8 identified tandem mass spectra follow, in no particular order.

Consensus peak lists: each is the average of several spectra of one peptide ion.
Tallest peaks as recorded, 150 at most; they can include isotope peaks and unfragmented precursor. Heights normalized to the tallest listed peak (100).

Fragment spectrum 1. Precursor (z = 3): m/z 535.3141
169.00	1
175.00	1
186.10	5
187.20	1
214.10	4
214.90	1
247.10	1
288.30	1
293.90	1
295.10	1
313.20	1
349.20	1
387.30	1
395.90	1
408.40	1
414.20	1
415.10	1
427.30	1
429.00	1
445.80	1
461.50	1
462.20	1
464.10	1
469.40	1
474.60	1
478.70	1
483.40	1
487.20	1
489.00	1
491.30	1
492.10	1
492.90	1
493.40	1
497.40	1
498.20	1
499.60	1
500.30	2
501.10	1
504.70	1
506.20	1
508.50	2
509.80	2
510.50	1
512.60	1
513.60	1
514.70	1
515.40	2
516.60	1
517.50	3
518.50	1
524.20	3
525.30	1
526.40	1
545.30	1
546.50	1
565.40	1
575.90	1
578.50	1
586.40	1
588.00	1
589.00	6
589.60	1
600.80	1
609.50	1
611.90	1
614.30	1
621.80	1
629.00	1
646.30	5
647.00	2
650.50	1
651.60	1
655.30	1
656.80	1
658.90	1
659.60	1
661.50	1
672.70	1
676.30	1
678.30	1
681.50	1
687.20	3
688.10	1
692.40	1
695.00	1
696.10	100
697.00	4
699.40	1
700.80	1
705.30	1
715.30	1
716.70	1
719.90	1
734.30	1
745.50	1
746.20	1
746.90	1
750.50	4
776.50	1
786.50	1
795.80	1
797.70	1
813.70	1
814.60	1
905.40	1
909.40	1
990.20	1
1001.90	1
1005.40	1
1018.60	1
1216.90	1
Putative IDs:
- NVVDLHLNLAQVLR, 0.90
Chemical formula: C71H122N22O20
Interpreted peaks:
a2	186.10
b2	214.10
y4	515.40
b5-NH3	524.20
y10++	589.00
y11++	646.30
y12-H2O++	687.20
y12++	696.10

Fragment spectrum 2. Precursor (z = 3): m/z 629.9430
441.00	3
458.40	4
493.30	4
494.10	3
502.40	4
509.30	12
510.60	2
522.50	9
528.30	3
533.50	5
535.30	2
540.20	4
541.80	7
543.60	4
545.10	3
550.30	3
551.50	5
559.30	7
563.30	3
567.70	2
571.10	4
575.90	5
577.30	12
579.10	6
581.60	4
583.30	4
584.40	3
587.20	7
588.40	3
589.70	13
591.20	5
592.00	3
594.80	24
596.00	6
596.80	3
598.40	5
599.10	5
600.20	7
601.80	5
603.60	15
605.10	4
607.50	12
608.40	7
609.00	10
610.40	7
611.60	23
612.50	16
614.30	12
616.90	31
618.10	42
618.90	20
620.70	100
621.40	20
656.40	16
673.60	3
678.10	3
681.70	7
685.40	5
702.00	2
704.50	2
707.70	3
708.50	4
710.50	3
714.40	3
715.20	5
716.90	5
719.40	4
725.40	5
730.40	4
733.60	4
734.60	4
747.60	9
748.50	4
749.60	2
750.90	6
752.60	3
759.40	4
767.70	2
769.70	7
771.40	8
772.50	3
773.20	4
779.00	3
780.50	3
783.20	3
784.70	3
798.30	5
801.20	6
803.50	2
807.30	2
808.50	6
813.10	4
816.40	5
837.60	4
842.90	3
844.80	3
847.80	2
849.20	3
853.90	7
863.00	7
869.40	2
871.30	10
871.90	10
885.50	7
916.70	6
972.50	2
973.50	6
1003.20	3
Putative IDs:
- ISHDNFSDSNDFSFQK, 0.99
Chemical formula: C82H114N22O30
Interpreted peaks:
y4	509.30
b11++	616.90
y5	656.40
b6	714.40
y6	771.40
y6 M+1	772.50
b15++	871.30
y7	885.50
y8	972.50

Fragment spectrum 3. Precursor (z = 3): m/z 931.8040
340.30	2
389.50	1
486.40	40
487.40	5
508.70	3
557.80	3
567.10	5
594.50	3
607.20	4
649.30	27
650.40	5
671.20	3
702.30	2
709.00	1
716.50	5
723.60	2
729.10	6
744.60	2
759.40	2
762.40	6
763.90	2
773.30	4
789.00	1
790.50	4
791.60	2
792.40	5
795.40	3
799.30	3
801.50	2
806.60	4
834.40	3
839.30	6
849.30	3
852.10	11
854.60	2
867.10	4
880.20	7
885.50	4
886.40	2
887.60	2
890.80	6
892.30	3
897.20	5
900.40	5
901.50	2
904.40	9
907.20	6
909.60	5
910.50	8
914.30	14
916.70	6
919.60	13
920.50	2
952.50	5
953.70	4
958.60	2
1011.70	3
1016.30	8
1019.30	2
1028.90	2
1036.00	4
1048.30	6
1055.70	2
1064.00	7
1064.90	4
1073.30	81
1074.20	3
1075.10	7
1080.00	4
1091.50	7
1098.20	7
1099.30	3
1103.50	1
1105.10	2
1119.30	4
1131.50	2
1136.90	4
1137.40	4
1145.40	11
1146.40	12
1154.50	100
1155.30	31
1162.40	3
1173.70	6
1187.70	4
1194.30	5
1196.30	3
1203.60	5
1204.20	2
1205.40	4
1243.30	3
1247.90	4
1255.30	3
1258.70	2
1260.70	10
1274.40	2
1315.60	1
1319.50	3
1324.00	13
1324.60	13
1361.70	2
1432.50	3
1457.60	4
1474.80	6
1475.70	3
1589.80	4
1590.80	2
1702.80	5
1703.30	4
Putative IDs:
- ITAVSGQNDM(ox)NLTLDINSQIYPLEK, 0.99
Chemical formula: C120H197N31O43S
Interpreted peaks:
y4	486.40
y4 M+1	487.40
y5	649.30
y5 M+1	650.40
y6	762.40
b16++	852.10
b19++ or b10-NH3	1016.30
b20++	1073.30
y9	1091.50
b21-H2O++	1145.40
b21++	1154.50
b12	1260.70
b24++	1324.60
b13	1361.70
b14	1474.80
b14 M+1	1475.70
b15	1589.80
b15 M+1	1590.80
b16	1702.80

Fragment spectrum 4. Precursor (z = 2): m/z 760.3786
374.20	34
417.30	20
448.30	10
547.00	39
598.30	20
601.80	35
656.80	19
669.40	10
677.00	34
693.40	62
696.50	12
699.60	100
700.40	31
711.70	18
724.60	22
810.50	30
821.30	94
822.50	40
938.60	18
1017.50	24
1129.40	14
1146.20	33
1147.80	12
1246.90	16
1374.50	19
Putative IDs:
- Q(pyro)STQHQQPVEVQK, 0.90
Chemical formula: C64H102N20O23
Interpreted peaks:
y3	374.20
y9++	547.00
b6	693.40
y6	699.60
y6 M+1	700.40
y7-NH3	810.50
b7	821.30
y8-NH3	938.60
b9	1017.50
b10-NH3	1129.40

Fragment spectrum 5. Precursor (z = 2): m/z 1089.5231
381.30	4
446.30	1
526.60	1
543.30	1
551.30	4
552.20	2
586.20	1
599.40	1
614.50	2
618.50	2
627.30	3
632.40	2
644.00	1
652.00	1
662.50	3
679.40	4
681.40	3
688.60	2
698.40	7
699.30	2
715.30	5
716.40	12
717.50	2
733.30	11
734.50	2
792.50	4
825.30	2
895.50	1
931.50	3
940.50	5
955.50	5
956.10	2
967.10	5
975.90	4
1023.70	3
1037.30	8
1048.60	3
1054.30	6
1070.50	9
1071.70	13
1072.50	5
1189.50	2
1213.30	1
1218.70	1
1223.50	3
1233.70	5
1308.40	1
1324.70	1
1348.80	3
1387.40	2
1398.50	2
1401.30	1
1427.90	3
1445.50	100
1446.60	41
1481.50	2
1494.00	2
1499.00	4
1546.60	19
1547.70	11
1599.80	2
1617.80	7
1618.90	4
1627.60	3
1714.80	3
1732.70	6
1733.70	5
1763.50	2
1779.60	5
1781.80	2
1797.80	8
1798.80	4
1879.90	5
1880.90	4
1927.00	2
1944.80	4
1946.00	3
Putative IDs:
- NLAFDATPDYDYLQGLFSK, 0.99
Chemical formula: C101H144N22O32
Interpreted peaks:
y3	381.30
y5	551.30
b6	632.40
y6	679.40
b7-H2O	715.30
b7-NH3	716.40
b7-NH3 M+1	717.50
b7	733.30
y7	792.50
y16++	940.50
y8	955.50
y17++	975.90
y9	1070.50
b11	1223.50
y10	1233.70
y11	1348.80
y12	1445.50
y12 M+1	1446.60
y13	1546.60
y13 M+1	1547.70
y14	1617.80
y14 M+1	1618.90
b14	1627.60
y15-H2O	1714.80
y15	1732.70
y15 M+1	1733.70
b16	1797.80
b16 M+1	1798.80
y16	1879.90
y16 M+1	1880.90
b17	1944.80
b17 M+1	1946.00

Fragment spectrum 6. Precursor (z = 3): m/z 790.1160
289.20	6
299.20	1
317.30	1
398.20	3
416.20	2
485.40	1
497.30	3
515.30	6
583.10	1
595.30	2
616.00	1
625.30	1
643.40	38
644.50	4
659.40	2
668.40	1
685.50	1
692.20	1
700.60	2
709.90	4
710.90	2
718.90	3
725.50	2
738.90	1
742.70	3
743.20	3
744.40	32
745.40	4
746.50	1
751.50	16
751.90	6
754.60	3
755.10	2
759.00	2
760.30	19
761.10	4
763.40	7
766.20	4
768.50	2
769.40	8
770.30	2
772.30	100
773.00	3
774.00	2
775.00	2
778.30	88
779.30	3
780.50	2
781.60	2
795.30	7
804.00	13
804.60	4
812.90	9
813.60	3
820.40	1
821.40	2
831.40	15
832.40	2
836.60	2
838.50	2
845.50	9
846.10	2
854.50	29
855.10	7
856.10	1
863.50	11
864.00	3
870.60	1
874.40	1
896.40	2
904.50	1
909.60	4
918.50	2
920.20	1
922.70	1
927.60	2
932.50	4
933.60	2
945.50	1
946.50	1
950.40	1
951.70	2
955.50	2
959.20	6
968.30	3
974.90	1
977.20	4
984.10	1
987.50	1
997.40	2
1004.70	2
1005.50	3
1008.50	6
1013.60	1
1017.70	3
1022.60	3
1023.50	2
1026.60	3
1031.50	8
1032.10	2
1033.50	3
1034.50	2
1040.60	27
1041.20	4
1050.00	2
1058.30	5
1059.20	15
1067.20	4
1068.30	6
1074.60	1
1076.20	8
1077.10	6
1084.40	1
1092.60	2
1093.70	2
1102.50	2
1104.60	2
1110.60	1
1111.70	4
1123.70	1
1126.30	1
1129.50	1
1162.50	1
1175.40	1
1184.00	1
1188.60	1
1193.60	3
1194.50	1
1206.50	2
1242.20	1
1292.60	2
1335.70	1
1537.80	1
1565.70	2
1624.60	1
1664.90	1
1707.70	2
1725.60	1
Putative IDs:
- SQTVVPIILAALETTSTPSGIAAK, 0.99
Chemical formula: C105H182N26O35
Interpreted peaks:
b4-H2O	398.20
b4	416.20
b5-H2O	497.30
b5	515.30
y7	643.40
y7 M+1	644.50
b14++	718.90
y8	744.40
y8 M+1	745.40
b15-H2O++	760.30
y16++	766.20
b15++	769.40
b16-H2O++	804.00
b16++	812.90
y9	831.40
y9 M+1	832.40
b17-H2O++	854.50
b17++	863.50
y19++	927.60
y10	932.50
y10 M+1	933.60
y20++	977.20
b10	1022.60
b10 M+1	1023.50
y21++	1026.60
b21-H2O++	1031.50
y11	1033.50
y11 M+1	1034.50
b21++	1040.60
b22++	1076.20
b11	1093.70
b23++	1111.70

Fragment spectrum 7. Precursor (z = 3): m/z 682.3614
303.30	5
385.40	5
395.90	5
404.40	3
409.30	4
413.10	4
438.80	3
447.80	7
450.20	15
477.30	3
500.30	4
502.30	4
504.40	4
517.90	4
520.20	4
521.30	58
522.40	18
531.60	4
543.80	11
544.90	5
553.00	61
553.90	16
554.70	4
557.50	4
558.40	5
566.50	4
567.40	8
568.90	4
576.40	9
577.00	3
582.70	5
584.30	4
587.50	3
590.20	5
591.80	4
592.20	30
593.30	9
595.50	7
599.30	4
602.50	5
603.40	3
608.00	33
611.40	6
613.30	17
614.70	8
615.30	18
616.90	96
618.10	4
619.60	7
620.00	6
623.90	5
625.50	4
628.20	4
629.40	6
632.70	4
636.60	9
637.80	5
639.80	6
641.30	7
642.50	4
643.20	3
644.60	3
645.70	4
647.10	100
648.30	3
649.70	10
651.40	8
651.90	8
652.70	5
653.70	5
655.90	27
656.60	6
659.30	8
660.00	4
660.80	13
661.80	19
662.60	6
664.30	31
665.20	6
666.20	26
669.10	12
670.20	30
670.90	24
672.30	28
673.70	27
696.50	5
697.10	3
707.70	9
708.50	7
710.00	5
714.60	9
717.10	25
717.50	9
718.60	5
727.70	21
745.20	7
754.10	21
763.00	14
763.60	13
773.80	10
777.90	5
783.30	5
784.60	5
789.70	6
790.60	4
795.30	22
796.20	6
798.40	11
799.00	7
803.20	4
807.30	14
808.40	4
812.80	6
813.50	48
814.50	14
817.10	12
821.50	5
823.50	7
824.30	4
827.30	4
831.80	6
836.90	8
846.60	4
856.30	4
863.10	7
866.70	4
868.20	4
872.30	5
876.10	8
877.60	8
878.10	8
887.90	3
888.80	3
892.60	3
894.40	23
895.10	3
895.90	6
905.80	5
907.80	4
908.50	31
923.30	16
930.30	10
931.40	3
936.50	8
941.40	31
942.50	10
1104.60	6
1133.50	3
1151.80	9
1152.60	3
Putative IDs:
- LGLESLTVQPISQSAAM(ox)QR, 0.99
Chemical formula: C86H149N25O30S
Interpreted peaks:
y3	450.20
b5	500.30
y4	521.30
y4 M+1	522.40
y10++	553.00
b11-H2O++	567.40
b11++	576.40
y5	592.20
y5 M+1	593.30
b6	613.30
y11++	616.90
y12++	666.20
y13++	717.10
b14++	727.70
b15-H2O++	754.10
b15++	763.00
y14++	773.80
b16++	798.40
y7	807.30
y7 M+1	808.40
b8	813.50
b8 M+1	814.50
y15++	817.10
y8	894.40
b9	941.40
b9 M+1	942.50
y10	1104.60
b11	1151.80

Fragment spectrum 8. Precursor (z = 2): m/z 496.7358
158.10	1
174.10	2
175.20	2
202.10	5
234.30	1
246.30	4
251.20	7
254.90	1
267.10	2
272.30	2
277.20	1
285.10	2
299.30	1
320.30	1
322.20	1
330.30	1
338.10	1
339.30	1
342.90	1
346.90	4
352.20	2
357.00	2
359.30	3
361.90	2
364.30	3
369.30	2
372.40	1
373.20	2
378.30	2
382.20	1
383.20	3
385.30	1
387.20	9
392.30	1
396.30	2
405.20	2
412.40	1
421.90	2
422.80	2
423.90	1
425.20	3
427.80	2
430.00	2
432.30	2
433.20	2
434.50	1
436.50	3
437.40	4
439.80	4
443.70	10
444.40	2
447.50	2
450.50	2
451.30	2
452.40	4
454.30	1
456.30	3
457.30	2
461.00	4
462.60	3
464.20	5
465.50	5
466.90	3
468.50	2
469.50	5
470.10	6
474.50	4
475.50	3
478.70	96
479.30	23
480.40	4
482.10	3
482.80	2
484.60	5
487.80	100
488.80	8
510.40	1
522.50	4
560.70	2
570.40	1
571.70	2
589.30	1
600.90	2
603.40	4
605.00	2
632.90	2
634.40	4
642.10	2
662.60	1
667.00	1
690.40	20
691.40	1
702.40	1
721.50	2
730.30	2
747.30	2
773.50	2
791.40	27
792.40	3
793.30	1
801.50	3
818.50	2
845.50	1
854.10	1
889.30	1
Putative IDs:
- NSTSEDLAR, 0.99
Chemical formula: C38H65N13O18
Interpreted peaks:
y1	175.20
b2	202.10
y2	246.30
b3-H2O	285.10
y3	359.30
y7-H2O++	387.20
y4-H2O	456.30
precursor-H2O++	487.80
y5	603.40
b6	634.40
y6	690.40
y6 M+1	691.40
b7	747.30
y7-H2O	773.50
y7	791.40
y7 M+1	792.40
b8-NH3	801.50

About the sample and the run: Taxonomy: Schizosaccharomyces pombe. Ion dissociation was performed by CID. Fragment m/z values are accurate only to about 0.5.